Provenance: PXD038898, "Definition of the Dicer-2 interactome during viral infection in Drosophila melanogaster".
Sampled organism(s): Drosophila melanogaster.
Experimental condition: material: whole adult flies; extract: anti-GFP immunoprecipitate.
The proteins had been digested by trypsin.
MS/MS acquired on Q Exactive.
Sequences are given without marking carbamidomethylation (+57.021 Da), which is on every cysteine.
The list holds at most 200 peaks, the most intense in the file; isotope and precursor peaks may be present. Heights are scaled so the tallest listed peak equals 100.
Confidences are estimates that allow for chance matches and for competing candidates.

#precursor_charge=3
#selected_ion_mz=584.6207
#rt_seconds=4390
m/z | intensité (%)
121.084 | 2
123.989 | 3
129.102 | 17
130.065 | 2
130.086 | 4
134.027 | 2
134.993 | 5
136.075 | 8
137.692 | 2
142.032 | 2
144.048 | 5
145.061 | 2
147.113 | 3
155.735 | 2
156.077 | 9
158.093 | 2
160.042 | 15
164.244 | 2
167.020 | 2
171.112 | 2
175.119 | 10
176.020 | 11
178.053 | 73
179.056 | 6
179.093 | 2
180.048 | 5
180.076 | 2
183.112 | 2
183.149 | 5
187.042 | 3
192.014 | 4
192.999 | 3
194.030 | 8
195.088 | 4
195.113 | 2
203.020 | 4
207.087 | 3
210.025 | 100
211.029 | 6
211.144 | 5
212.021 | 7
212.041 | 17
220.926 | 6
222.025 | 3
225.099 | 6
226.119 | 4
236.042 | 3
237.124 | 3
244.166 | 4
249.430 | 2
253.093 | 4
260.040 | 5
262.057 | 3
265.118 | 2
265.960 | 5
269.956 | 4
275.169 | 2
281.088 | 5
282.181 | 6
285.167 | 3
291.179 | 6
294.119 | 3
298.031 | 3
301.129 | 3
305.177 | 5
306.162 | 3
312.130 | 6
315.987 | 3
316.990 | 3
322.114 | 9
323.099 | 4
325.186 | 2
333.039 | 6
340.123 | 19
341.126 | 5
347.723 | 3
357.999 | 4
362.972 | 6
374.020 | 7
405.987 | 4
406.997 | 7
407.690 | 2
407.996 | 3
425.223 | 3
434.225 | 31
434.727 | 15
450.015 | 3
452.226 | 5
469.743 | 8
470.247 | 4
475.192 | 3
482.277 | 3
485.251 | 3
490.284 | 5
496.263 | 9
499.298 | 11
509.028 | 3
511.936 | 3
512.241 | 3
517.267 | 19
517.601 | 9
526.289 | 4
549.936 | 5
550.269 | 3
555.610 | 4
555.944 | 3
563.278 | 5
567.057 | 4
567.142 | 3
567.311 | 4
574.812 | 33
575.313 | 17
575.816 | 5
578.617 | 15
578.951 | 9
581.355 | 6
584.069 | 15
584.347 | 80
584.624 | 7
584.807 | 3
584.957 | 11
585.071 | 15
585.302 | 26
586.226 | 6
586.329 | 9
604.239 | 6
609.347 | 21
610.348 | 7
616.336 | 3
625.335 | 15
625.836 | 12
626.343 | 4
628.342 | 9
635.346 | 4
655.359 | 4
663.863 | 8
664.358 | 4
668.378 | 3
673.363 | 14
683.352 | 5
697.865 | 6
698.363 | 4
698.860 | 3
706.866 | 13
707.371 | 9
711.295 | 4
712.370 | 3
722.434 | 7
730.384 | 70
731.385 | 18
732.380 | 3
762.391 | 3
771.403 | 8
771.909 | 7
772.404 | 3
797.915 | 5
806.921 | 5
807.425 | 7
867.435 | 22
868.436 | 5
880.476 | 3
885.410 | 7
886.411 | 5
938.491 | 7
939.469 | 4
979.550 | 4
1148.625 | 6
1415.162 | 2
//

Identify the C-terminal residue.
It is arginine (R).

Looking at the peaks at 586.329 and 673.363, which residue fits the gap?
The spacing of 87.034 matches serine (S), whose residue mass is 87.032.

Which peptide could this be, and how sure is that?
{"SN[Deamidated]HYTPLAHGSSPLNR": "95%"}

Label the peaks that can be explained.
136.075 is immonium Y; 158.093 is y(1)-NH3; 175.119 is y(1); 282.181 is internal PLA; 312.130 is a(3); 322.114 is b(3)-H2O; 323.099 is b(3)-NH3; 325.186 is internal PLN; 340.123 is b(3); 341.126 is b(3) M+1; 407.690 is b(7)²⁺; 425.223 is y(8)-H2O²⁺; 434.225 is y(8)²⁺; 434.727 is y(8)²⁺ M+1; 469.743 is y(9)²⁺; 470.247 is y(9)²⁺ M+1; 482.277 is y(4)-NH3; 499.298 is y(4); 517.267 is y(14)³⁺; 517.601 is y(14)³⁺ M+1; 526.289 is y(10)²⁺; 555.610 is y(15)³⁺; 555.944 is y(15)³⁺ M+1; 574.812 is y(11)²⁺; 575.313 is y(11)²⁺ M+1; 575.816 is y(11)²⁺ M+2; 578.617 is prec-H2O³⁺; 578.951 is prec-H2O³⁺ M+1; 584.624 is prec³⁺; 584.957 is prec³⁺ M+1; 586.226 is b(5)-H2O; 586.329 is y(5); 604.239 is b(5); 616.336 is y(12)-H2O²⁺; 625.335 is y(12)²⁺; 625.836 is y(12)²⁺ M+1; 626.343 is y(12)²⁺ M+2; 655.359 is y(6)-H2O; 673.363 is y(6); 697.865 is y(13)-H2O²⁺; 698.363 is y(13)-H2O²⁺ M+1; 698.860 is y(13)-H2O²⁺ M+2; 706.866 is y(13)²⁺; 707.371 is y(13)²⁺ M+1; 712.370 is y(7)-H2O; 730.384 is y(7); 731.385 is y(7) M+1; 867.435 is y(8); 868.436 is y(8) M+1; 885.410 is b(8); 886.411 is b(8) M+1; 1148.625 is y(11)